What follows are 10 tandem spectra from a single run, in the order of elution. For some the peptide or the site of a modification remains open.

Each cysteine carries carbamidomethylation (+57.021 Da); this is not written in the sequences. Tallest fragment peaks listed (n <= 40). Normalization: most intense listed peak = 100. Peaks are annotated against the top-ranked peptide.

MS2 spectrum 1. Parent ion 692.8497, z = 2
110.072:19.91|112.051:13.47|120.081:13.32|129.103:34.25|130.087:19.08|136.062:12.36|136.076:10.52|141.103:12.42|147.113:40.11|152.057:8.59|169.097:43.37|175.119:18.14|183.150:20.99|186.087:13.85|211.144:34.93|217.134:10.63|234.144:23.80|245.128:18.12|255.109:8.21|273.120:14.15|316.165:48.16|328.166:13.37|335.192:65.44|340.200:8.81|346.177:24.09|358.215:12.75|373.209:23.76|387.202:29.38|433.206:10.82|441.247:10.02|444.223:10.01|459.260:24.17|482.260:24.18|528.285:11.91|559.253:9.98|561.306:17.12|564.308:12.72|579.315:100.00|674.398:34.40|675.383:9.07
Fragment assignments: imm H = 110.072, y1-H2O = 129.103, y1-NH3 = 130.087, y1 = 147.113, b2 = 186.087, a3 = 245.128, b3-H2O = 255.109, b3 = 273.120, y3 = 373.209
Top hit: GQSLGHTAM(+15.99)LPEK
Posterior probability: 90%

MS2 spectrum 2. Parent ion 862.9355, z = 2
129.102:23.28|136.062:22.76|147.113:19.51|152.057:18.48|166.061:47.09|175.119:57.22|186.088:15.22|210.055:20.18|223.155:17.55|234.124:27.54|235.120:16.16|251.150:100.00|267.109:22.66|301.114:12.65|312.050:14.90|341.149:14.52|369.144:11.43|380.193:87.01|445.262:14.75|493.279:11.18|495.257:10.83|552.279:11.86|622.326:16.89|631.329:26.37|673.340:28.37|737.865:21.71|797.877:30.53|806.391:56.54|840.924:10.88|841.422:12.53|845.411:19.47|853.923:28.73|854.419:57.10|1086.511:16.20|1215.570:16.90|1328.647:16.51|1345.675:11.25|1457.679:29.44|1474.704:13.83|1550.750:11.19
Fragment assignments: y1 = 175.119, a2 = 223.155, b2 = 251.150, internal HE = 267.109, internal GEN = 301.114, b3 = 380.193, y3 = 445.262, b4 = 493.279, y9++ = 552.279, b5 = 622.326, y5 = 631.329, y11++ = 673.340, y12++ = 737.865, y13-NH3++ = 797.877, y13++ = 806.391, prec-H2O++ = 853.923, prec-NH3++ = 854.419, y9-NH3 = 1086.511, y10-NH3 = 1215.570, y11-NH3 = 1328.647, y11 = 1345.675, y12-NH3 = 1457.679, y12 = 1474.704, b13 = 1550.750
Top hit: IHELETELEGENRR
Posterior probability: 99%

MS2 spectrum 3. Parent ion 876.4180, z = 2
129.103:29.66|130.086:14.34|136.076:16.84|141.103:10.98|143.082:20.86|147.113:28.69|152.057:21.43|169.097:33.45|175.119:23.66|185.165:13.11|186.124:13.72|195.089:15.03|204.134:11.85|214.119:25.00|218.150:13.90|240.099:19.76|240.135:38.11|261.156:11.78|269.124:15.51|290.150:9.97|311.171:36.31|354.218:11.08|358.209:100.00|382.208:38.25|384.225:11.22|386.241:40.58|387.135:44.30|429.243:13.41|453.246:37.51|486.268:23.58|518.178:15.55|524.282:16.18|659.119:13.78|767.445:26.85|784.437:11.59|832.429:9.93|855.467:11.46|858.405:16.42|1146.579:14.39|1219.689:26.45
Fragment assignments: y1-H2O = 129.103, y1-NH3 = 130.086, y1 = 147.113, y2-H2O = 186.124, y2 = 204.134, b2-NH3 = 240.099, y3 = 261.156, y4 = 358.209, b3-NH3 = 387.135, y5 = 429.243, y6 = 486.268, b4-NH3 = 518.178, y10 = 784.437, y11 = 855.467, y14 = 1146.579
Top hit: QQM(+15.99)MAGSFAGAAVGAPGGK
Posterior probability: 85%
Also possible: QQMM(+15.99)AGSFAGAAVGAPGGK 15%
The peaks do not settle the modification site.

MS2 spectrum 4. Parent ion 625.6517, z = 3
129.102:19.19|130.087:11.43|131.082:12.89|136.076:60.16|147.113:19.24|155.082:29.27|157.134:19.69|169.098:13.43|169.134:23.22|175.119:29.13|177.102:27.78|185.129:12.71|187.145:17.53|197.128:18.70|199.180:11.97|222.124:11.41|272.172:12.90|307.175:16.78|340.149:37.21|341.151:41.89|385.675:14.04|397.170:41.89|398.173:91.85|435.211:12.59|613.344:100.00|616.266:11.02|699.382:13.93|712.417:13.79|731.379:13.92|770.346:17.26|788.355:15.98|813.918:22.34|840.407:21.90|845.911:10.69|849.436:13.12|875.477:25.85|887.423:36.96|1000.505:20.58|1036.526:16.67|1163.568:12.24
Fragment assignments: a2 = 157.134, y1 = 175.119, b2 = 185.129, b4-NH3 = 397.170, y13-CH4SO++ = 699.382, y13++ = 731.379, y15-CH4SO++ = 813.918, y15++ = 845.911
Top hit: LANDTNDIGDRVIGM(+15.99)VR
Posterior probability: 60%
Likely co-fragmented peptide: DRTGADATVIYVPAAGAAR (3+, m/z 625.67): y7 = 613.344, b6 = 616.266, b8 = 788.355, y9 = 875.477, b9 = 887.423, b10 = 1000.505, b11 = 1163.568

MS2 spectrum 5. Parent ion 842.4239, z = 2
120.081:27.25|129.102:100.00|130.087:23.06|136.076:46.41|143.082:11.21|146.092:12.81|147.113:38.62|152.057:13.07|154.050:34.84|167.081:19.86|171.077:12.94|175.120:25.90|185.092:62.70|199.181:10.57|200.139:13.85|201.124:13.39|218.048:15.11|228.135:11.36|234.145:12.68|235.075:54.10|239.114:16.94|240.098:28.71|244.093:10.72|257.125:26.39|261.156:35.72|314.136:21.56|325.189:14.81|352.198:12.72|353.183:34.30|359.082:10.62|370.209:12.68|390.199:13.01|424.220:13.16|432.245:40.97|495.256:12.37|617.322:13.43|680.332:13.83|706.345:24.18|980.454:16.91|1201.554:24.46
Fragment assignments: imm F = 120.081, y1-H2O = 129.102, y1-NH3 = 130.087, imm Y = 136.076, y1 = 147.113, b2-H2O = 239.114, b2-NH3 = 240.098, b2 = 257.125, y2 = 261.156, b3-H2O = 352.198, b3-NH3 = 353.183, b3 = 370.209, y3 = 424.220, y4 = 495.256, y11 = 1201.554
Top hit: QQLISGDQFTAAYNK
Posterior probability: 99%

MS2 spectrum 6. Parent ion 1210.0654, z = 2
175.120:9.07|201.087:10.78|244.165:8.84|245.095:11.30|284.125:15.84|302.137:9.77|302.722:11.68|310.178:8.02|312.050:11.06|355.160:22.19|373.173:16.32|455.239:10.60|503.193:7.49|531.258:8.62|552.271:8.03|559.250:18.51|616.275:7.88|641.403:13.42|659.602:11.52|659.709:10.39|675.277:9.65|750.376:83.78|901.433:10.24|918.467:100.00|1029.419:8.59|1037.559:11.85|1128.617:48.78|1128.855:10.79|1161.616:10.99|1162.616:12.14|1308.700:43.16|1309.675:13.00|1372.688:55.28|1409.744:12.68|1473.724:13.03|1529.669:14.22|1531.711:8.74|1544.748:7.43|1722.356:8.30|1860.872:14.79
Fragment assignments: b2 = 201.087, internal PM(+15.99) = 245.095, b3-H2O = 284.125, b3 = 302.137, y2 = 310.178, b4-H2O = 355.160, b4 = 373.173, a5 = 531.258, y4 = 552.271, b5 = 559.250, b6 = 616.275, y6 = 750.376, y8-NH3 = 901.433, y8 = 918.467, b11-H2O = 1029.419, y10 = 1128.617, y12-CH4SO = 1308.700, y12 = 1372.688, y13-CH4SO = 1409.744, y13 = 1473.724, y14 = 1544.748, y18 = 1860.872
Top hit: AETAWGSGDATPM(+15.99)PLPAPTNQYK
Posterior probability: 99%

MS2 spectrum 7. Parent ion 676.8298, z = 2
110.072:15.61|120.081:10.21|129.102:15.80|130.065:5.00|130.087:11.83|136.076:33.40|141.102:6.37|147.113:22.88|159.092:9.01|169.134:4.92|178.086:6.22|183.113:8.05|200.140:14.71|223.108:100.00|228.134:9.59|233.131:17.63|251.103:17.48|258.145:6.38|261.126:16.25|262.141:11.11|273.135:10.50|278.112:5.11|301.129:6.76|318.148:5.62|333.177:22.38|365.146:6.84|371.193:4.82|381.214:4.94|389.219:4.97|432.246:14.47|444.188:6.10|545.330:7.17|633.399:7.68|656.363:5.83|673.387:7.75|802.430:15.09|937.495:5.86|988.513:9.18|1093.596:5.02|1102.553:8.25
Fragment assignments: y1-H2O = 129.102, y1-NH3 = 130.087, imm Y = 136.076, y1 = 147.113, imm W = 159.092, a2 = 223.108, b2 = 251.103, y2 = 262.141, internal NW-CO = 273.135, internal YN = 278.112, internal NW = 301.129, y3 = 333.177, b3 = 365.146, internal EQL = 371.193, y4 = 432.246, internal WEQ = 444.188, y5 = 545.330, y6-NH3 = 656.363, y6 = 673.387, y7 = 802.430, y8 = 988.513, y9 = 1102.553
Top hit: SYNWEQLVADK
Posterior probability: 99%

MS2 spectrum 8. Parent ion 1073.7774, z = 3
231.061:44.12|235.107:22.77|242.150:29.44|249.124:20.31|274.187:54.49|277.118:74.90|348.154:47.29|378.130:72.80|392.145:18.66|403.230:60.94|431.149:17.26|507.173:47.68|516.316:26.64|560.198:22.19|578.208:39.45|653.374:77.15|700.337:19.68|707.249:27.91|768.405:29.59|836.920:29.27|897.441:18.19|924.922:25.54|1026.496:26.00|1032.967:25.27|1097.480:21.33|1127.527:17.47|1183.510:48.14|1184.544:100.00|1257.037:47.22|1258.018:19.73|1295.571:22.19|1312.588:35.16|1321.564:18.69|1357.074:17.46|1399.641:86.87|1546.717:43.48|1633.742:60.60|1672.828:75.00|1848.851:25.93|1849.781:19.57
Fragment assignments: b2 = 231.061, internal SF = 235.107, internal FE-CO = 249.124, y2 = 274.187, internal FE = 277.118, internal FEA = 348.154, b3 = 378.130, internal DFE = 392.145, y3 = 403.230, b4 = 507.173, y4 = 516.316, b5-H2O = 560.198, b5 = 578.208, y5 = 653.374, y12++ = 700.337, b6 = 707.249, y6 = 768.405, y7 = 897.441, y16++ = 924.922, y8 = 1026.496, y18++ = 1032.967, y19++ = 1097.480, y9 = 1127.527, y21++ = 1183.510, y10 = 1184.544, y22++ = 1257.037, y11-NH3 = 1295.571, y23++ = 1321.564, y24++ = 1357.074, y12 = 1399.641, y13 = 1546.717, y14 = 1633.742, y16 = 1848.851
Top hit: DDFEAEFGDETDSQSFSQGTEEDHIEVR
Posterior probability: 99%

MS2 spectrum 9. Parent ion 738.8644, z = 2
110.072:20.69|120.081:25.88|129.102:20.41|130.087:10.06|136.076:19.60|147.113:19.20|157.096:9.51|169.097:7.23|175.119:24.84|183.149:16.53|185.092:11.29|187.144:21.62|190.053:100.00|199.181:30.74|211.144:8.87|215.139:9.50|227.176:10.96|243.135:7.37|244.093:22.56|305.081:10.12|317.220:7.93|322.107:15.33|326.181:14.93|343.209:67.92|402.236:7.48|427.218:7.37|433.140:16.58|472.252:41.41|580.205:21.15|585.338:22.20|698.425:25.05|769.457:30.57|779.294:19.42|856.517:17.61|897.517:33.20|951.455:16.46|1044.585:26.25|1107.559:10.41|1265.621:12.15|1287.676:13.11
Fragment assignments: imm F = 120.081, internal PA = 169.097, y1 = 175.119, b1 = 190.053, internal LI-CO = 199.181, internal IE-CO = 215.139, internal LI = 227.176, internal IE = 243.135, internal DQ = 244.093, b2 = 305.081, y3-NH3 = 326.181, y3 = 343.209, b3 = 433.140, y4 = 472.252, b4 = 580.205, y5 = 585.338, y6 = 698.425, y7 = 769.457, y8 = 897.517, y9 = 1044.585, y11 = 1287.676
Top hit: (+42.01)-M(+15.99)DQFQALIEPAR
Posterior probability: 99%

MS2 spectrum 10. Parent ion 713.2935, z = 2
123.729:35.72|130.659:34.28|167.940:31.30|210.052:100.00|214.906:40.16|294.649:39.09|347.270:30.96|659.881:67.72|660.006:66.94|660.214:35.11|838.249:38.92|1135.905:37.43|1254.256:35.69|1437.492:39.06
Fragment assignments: b7 = 660.214
Top hit: (-17.03)-QSDDSSGEYAVER
Posterior probability: 60%

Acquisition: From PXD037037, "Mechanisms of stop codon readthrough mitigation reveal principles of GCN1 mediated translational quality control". Species listed for the study: Caenorhabditis elegans and Homo sapiens. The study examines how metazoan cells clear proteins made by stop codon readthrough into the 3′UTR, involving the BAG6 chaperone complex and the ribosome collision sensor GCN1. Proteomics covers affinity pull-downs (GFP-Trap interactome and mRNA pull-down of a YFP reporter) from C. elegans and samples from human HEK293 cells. The peptides result from digestion with trypsin. How were the spectra acquired? On Q Exactive HF, using HCD.